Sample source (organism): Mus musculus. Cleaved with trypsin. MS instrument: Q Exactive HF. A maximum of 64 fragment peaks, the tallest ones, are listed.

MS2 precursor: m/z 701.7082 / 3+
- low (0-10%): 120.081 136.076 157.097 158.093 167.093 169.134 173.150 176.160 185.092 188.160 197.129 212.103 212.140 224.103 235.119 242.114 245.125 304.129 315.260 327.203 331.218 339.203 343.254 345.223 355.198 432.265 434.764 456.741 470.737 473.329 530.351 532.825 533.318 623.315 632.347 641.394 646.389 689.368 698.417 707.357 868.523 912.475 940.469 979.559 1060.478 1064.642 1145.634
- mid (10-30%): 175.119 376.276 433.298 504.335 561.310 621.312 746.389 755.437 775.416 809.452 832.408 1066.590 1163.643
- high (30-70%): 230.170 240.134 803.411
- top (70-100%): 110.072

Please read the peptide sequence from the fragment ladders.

The neutral mass calculated from the precursor m/z 701.7082 and charge 3+ is 2102.103 Da.

y series, C-terminal end first, starting from the mass of water plus a proton (19.018):
y1 175.119: +156.101 = R
y(n) 646.389: +471.270 = a gap, not read here
y(n) 809.452: +163.063 = Y
y(n) 979.559: +170.107 = possibly A + V, or G + L/I (order not shown)
y(n) 1066.590: +87.031 = S
y(n) 1163.643: +97.053 = P
Spacing between the final y ion and MH+: 939.47 = a gap, not read here

Stepping through the b ions from the N-terminus, beginning from a proton (1.007):
b1 331.218: +330.211 = T with the terminal +229.16
b2 432.265: +101.047 = T
b3 561.310: +129.045 = E
b4 632.347: +71.037 = A
b5 689.368: +57.021 = G
b6 746.389: +57.021 = G
b7 803.411: +57.022 = G
b8 940.469: +137.058 = H

From these steps alone: [+229.1629]-TTEAGGGHPS<gap 170.107>Y<gap 471.270>R.

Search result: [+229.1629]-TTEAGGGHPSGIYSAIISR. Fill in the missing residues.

170.107 = GI (calculated 170.106)
471.270 = SAIIS (calculated 471.269)
The peptide's calculated mass is 2102.096 Da.

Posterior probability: 0.99
Annotation: 175.119 -> y1+; 646.389 -> y6+; 809.452 -> y7+; 979.559 -> y9+; 1066.590 -> y10+; 1163.643 -> y11+; 331.218 -> b1+; 432.265 -> b2+; 561.310 -> b3+; 632.347 -> b4+; 689.368 -> b5+; 746.389 -> b6+; 803.411 -> b7+; 940.469 -> b8+; 470.737 -> b8++; 158.093 -> y1-NH3+; 245.125 -> y2-NH3+; 1145.634 -> y11-H2O+; 912.475 -> b17-H2O++; 533.318 -> a3+; 775.416 -> a7+; 157.097 -> internal PS-CO; 185.092 -> internal PS; 224.103 -> internal PSG-H2O; 235.119 -> internal HP; 242.114 -> internal PSG; 355.198 -> internal PSGI; 110.072 -> imm(H); 136.076 -> imm(Y); 230.170 -> intact tag